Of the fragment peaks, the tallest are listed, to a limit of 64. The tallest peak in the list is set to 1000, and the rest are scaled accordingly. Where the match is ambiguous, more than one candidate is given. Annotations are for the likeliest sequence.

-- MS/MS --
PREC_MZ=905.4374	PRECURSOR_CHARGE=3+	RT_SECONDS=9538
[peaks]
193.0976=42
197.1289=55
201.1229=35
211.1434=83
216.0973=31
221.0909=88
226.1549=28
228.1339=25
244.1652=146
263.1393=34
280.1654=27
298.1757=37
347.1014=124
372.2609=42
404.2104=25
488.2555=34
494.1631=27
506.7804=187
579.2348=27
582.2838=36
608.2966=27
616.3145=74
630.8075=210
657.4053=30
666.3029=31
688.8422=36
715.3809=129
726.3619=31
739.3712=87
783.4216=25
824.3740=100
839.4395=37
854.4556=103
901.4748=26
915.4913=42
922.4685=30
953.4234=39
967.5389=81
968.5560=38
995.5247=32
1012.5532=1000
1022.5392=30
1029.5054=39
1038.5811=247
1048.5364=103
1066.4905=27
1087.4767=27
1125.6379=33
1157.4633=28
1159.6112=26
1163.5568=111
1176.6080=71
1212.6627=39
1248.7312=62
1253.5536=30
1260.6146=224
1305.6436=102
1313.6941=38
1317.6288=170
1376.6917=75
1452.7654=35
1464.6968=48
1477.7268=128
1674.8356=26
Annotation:
- internal SLP-H2O, 280.1654
- internal SLP, 298.1757
- b3, 347.1014
- y4, 488.2555
- b4, 494.1631
- y9 2+, 506.7804
- y5, 616.3145
- y6, 715.3809
- y8, 915.4913
- y9-NH3, 995.5247
- y9, 1012.5532
- y10, 1125.6379
- b10, 1157.4633
- y11, 1212.6627
- y12, 1313.6941
Peptide: DAC[+57.0215]FTSLM[+15.9949]NTLMTSLPSLVQQQGR
Posterior probability: 85%
Mods: carbamidomethylation on C3 and oxidation on M8; Chemical formula: C113H188N32O39S3; Precursor error: +1.1 ppm; Intensity explained: 37%; Bond coverage: 11 of 23; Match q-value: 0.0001; Organism: Mus musculus; Order not shown by the fragments: D1-C3, T5-T10, L11-M12, S17-L18, Q21-R24

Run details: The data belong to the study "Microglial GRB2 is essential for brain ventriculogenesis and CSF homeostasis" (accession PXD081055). Sampled organism(s): Mus musculus. Digestion of the proteins employed trypsin. Instrument and fragmentation method: Q Exactive Plus, HCD.